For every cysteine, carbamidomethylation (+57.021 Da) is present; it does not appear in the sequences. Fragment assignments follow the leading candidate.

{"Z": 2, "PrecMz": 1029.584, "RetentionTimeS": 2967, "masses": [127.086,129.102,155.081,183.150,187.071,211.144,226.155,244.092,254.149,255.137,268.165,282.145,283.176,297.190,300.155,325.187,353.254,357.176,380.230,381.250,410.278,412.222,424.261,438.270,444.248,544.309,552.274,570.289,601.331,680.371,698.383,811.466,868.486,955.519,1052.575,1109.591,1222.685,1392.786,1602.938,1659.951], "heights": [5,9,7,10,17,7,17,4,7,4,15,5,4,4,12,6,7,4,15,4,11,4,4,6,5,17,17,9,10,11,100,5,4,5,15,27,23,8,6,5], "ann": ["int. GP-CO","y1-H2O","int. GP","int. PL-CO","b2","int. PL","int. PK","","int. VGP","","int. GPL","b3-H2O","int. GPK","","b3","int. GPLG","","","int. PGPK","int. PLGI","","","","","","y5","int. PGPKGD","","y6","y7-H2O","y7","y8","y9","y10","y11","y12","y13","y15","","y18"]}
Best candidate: EGIVGPLGILGPSGLPGPKGDK
Match confidence: 0.99
PTMs: none
Molecular formula: C93H156N24O28
Matched intensity: 85%
Order not fixed by the main ion series: E1-G2, G5-L7, G8-I9, P18-K22

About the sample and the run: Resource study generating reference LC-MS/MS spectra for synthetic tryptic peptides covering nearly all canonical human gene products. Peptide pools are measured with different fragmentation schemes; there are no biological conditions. The peptide ions were fragmented by HCD. Sample: chemically synthesised peptides.